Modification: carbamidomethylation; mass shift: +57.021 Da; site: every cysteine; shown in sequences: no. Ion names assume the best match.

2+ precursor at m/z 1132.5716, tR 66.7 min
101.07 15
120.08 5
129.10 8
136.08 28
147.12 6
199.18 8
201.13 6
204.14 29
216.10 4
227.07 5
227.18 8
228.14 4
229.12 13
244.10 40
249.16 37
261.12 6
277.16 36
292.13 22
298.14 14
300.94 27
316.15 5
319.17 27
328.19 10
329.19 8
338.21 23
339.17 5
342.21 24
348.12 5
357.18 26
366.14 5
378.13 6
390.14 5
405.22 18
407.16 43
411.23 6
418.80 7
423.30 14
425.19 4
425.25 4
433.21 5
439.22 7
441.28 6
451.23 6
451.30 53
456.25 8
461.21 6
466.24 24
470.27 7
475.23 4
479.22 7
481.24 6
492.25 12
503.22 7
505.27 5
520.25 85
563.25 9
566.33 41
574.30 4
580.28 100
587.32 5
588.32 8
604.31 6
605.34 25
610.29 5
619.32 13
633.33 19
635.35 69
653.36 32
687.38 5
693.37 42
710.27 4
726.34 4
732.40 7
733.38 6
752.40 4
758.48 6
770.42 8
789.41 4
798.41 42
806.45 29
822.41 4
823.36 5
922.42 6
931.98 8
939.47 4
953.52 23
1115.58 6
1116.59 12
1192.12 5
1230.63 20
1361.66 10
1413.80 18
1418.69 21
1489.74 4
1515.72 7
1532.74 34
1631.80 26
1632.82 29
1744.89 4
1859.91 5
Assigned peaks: {"y1": 147.12, "y2": 204.14, "y3": 319.17, "y4": 466.24, "y5": 580.28, "y6": 693.37, "y7": 806.45, "y8": 953.52, "y9": 1116.59, "y10": 1230.63, "y11": 1361.66, "y12": 1418.69, "y13": 1532.74, "y14": 1631.80, "y15": 1744.89, "y16": 1859.91, "b2": 277.16, "b3": 405.22, "b4": 520.25, "b5": 633.33, "b6": 732.40, "y1-H2O": 129.10, "y5-NH3": 563.25, "y13-NH3": 1515.72, "b4-NH3": 503.22, "a2": 249.16, "a4": 492.25, "a5": 605.34, "int(LI-CO)": 199.18, "int(DI-CO)": 201.13, "int(QD-CO)": 216.10, "int(LI)": 227.18, "int(IN)": 228.14, "int(DI)": 229.12, "int(QD)": 244.10, "int(YQ)": 292.13, "int(DIV)": 328.19, "int(QDI)": 357.18, "int(YQD)": 407.16, "int(NYF)": 425.19, "int(QDIV)": 456.25, "imm Q": 101.07, "imm F": 120.08, "imm Y": 136.08, "y14 isotope": 1632.82}
First choice: IYQDIVNGMNYFLINFDGK
Estimated probability: 0.99
Chemical formula: C105H154N24O30S
Precursor error: +13.4 ppm
Cleavages seen: 17 of 18
Protein match: GNAT family N-acetyltransferase (RAK27_03640, A0AAW9K2R7)
Stretches of unproven order: I1-Y2

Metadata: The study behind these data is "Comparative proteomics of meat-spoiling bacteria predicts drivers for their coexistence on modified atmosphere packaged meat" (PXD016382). Recorded for this sample: material: bacterial cells; medium: meat simulation medium; time: exponential growth phase. Proteolysis: trypsin. MS2 spectra: HCD, acquired on Q Exactive HF-X.